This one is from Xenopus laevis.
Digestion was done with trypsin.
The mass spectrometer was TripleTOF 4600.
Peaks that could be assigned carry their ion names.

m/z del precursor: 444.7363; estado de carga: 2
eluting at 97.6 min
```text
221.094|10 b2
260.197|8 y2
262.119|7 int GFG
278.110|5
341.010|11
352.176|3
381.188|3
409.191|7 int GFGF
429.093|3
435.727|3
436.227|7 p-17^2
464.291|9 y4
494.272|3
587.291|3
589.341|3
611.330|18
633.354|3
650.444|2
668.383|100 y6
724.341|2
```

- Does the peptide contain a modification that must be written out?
  None to report.

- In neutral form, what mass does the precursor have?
  The neutral mass is 887.458 Da, from (m/z − 1.00728) × 2.

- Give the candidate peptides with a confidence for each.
  1. GYGFGFIK (confidence 98%)

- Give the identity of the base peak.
  The ion at m/z 668.383 is y6, corresponding to the last 6 residues (GFGFIK), charge 1+.

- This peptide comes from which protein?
  Non-selective voltage-gated ion channel VDAC1 (vdac1.S, Q7ZWZ0), residues 21 to 28 (not unique: other genes encoding it, 1).

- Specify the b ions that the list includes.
  b2.

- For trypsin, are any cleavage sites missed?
  None were missed.